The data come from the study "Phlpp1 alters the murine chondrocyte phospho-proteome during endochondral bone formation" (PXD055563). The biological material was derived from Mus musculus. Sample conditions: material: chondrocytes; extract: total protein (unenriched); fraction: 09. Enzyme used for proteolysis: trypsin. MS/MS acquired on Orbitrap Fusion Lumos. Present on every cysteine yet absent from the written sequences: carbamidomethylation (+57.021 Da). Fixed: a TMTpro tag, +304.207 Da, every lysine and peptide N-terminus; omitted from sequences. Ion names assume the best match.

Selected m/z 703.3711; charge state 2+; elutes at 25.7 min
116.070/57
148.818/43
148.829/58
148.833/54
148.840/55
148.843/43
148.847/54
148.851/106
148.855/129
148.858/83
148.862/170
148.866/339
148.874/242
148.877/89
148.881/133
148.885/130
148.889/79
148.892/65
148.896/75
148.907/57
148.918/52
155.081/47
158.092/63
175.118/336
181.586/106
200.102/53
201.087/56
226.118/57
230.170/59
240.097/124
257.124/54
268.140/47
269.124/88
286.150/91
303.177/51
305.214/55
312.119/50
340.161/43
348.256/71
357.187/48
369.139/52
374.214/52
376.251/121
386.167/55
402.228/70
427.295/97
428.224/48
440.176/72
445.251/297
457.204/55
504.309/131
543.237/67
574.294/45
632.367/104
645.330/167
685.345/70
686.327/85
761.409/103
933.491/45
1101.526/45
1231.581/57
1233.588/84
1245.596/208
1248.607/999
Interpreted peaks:
158.092 → y1-NH3
175.118 → y1
286.150 → y2-NH3
303.177 → y2
305.214 → whole tag
348.256 → a1
357.187 → y3-NH3
374.214 → y3
376.251 → b1
386.167 → QQE internal
428.224 → y4-NH3
445.251 → y4
457.204 → QQEA internal
504.309 → b2
574.294 → y5
632.367 → b3
645.330 → y6
761.409 → b4
Assignment: AQQEAEAAQR (99%)
Mods: only the fixed ones
Matched intensity: 28%
Bonds covered: 9 of 9
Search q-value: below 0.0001
Organism: Mus musculus
Residues the ladder does not order: none